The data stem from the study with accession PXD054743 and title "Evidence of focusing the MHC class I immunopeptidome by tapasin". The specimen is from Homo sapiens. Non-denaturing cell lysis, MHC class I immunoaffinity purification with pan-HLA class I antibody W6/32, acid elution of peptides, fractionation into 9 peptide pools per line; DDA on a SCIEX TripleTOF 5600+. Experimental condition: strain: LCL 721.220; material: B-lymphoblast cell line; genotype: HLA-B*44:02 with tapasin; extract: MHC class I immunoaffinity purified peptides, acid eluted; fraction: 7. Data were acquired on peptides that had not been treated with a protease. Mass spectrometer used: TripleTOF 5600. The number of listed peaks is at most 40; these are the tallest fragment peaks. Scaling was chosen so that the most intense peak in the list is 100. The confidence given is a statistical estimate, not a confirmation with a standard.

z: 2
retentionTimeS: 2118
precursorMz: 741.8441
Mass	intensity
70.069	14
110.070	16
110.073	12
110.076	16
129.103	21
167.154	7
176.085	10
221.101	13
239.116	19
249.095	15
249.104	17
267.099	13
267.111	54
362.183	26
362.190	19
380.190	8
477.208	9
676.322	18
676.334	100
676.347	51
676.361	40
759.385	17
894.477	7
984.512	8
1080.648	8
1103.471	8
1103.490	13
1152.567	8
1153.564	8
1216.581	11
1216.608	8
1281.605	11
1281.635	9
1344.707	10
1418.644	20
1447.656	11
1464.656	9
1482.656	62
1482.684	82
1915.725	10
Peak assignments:
- y9, 1103.490
- y10, 1216.581
- b2, 267.111
- b3, 380.190
- y10-CH4SO, 1152.567
- y11-CH4SO, 1281.605
- b2-H2O, 249.095
- b3-H2O, 362.183
- a2, 239.116
- immonium H, 110.070
- y10-CH4SO 13C, 1153.564
Candidate peptides: {"HEIFTDPRTM[+15.9949]GY": 0.60}